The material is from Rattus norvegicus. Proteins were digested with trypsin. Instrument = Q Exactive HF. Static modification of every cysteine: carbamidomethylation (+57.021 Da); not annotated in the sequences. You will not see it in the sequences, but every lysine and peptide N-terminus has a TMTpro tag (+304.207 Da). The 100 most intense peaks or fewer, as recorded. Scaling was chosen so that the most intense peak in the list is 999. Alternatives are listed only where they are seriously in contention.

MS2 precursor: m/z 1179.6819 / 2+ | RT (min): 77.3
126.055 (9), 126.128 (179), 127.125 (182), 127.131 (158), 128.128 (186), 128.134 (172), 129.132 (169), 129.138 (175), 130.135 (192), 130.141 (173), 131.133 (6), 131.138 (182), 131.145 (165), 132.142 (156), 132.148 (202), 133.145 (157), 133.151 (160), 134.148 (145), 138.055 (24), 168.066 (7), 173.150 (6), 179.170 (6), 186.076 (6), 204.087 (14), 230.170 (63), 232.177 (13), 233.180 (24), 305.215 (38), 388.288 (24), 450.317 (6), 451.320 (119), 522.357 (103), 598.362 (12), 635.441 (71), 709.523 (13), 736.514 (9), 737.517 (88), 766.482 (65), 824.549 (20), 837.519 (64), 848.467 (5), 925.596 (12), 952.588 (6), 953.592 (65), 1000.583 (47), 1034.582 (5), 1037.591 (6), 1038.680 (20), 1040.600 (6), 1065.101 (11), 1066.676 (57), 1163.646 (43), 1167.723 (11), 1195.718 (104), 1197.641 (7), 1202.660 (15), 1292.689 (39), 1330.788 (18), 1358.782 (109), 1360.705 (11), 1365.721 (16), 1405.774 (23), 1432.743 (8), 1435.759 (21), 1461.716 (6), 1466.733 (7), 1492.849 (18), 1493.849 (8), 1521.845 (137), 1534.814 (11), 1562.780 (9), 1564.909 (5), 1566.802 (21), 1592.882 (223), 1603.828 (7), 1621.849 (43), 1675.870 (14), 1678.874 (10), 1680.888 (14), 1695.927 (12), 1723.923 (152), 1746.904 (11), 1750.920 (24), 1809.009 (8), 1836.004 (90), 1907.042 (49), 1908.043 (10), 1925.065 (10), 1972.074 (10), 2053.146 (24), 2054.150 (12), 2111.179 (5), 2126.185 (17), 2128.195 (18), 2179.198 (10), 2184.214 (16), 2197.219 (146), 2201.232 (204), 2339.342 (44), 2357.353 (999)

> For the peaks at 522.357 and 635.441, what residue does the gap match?
The gap is 113.084, which matches leucine or isoleucine (L/I), residue mass 113.084.

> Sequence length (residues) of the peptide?
It has 12 residues.

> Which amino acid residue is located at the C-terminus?
Lysine (K).

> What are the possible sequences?
1. KSEIEYYAMLAK [0.99]

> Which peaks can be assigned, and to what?
1592.882 = b8, 132.148 = reporter, 130.135 = reporter, 128.128 = reporter, 127.125 = reporter, 131.138 = reporter, 126.128 = reporter, 129.138 = reporter, 130.141 = reporter, 128.134 = reporter, 129.132 = reporter, 131.145 = reporter, 133.151 = reporter, 127.131 = reporter, 133.145 = reporter, 132.142 = reporter, 1723.923 = b9, 134.148 = reporter, 1521.845 = b7, 451.320 = y1, 1358.782 = b6, 1195.718 = b5, 522.357 = y2, 737.517 = b1, 635.441 = y3, 953.592 = b3, 766.482 = y4, 837.519 = y5, 1066.676 = b4, 1000.583 = y6, 1621.849 = y11, 1163.646 = y7, 1292.689 = y8, 305.215 = whole tag, 1405.774 = y9, 824.549 = b2, 1038.680 = a4, 1330.788 = a6, 709.523 = a1, 1695.927 = a9, 925.596 = a3, 1167.723 = a5, 1534.814 = y10, 1493.849 = a7, 1603.828 = y11-H2O, 131.133 = reporter